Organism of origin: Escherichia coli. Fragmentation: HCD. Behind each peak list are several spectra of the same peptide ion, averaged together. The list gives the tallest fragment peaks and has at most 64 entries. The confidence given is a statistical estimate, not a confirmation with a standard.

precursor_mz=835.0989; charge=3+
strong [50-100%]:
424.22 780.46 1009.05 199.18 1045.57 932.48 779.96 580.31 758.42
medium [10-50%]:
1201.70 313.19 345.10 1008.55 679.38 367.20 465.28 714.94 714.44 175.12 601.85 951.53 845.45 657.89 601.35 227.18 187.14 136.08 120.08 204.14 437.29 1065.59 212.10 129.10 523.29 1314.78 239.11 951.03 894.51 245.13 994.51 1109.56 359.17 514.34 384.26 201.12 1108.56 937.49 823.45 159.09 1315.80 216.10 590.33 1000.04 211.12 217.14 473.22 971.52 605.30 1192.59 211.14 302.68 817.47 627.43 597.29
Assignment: NGNTLDNDIM[Oxidation]LIKLSSPATLNSR (confidence 90%)
Mods: oxidation on M10 | Elemental formula: C104H179N31O38S | Monoisotopic mass: 2502.2748 Da | Intensity explained: 16% | Order not fixed by the main ion series: N1-K13, P17-A18, T19-S22
Ions assigned: 175.12 is y1, 590.33 is y5, 758.42 is y7, 845.45 is y8, 932.48 is y9, 1045.57 is y10, 523.29 is y10^2, 359.17 is y3-NH3